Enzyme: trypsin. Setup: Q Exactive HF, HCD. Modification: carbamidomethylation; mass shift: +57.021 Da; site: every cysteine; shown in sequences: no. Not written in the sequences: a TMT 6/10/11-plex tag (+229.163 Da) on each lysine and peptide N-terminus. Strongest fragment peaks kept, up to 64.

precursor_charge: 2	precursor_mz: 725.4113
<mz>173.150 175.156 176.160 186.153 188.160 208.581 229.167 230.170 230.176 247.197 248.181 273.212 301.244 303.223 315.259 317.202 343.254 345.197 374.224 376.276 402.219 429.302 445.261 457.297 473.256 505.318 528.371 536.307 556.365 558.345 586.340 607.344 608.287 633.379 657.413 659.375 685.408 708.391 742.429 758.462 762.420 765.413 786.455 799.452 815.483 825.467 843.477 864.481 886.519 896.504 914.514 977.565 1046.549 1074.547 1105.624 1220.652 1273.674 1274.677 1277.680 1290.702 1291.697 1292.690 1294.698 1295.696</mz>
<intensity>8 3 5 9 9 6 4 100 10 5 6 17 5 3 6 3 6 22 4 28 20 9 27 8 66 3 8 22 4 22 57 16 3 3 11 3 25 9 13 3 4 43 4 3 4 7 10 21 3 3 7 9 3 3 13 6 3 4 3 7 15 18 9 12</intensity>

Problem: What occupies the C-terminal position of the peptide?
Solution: K, that is, lysine.

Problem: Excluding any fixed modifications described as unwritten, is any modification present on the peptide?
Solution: No.

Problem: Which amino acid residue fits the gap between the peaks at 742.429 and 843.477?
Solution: The gap comes to 101.048. The residue that fits is threonine (T), residue mass 101.048.

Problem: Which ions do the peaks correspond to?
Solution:
230.170  whole tag
317.202  a1
345.197  b1
374.224  a2
376.276  y1
402.219  b2
445.261  a3
473.256  b3
536.307  y2
558.345  a4
586.340  b4
607.344  y3
657.413  a5
685.408  b5
708.391  y4
742.429  b6
765.413  y5
815.483  a7
825.467  b7-18
843.477  b7
864.481  y6
886.519  a8
896.504  b8-18
914.514  b8
977.565  y7
1046.549  a9
1074.547  b9
1105.624  y9

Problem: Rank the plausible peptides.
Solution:
  DGALVGTACK: very strong

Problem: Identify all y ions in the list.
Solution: y1, y2, y3, y4, y5, y6, y7 and y9.

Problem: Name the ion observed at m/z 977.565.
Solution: You are looking at y7 at m/z 977.565, which corresponds to the last 7 residues (LVGTACK), charge 1+.

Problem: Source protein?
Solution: Coronin-7 (CORO7, P57737), residues 179 to 188.

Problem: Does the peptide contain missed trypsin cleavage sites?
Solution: It has none.